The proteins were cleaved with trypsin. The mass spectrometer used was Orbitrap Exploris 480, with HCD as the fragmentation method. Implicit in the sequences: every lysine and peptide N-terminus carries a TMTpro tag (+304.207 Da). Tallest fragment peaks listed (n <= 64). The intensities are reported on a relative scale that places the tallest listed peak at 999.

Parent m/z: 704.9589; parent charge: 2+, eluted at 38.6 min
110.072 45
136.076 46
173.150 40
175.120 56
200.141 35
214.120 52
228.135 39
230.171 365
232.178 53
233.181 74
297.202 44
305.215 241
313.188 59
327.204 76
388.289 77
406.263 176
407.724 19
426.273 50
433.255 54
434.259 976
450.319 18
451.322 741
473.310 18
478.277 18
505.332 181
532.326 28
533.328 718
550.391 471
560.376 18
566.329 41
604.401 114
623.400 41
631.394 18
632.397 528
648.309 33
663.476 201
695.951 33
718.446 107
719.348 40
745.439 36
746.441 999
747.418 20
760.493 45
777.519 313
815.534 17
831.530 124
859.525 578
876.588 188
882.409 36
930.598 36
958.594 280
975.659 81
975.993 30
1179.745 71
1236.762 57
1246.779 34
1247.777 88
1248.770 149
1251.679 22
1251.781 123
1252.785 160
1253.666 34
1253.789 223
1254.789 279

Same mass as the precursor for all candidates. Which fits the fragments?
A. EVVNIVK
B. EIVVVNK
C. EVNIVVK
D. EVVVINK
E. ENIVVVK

Option A. b and y ions matched in the spectrum: 12 for A, 4 for B, 8 for C, 8 for D and 6 for E.

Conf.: very strong
Ions assigned: 200.141 is int NI-CO, 214.120 is int VN, 228.135 is int NI, 305.215 is tag ion, 313.188 is int VVN, 327.204 is int VNI, 406.263 is a1, 426.273 is int VVNI, 434.259 is b1, 451.322 is y1, 505.332 is a2, 533.328 is b2, 550.391 is y2, 604.401 is a3, 632.397 is b3, 663.476 is y3, 695.951 is p-H2O^2, 718.446 is a4, 746.441 is b4, 760.493 is y4-NH3, 777.519 is y4, 831.530 is a5, 859.525 is b5, 876.588 is y5, 930.598 is a6, 958.594 is b6, 975.659 is y6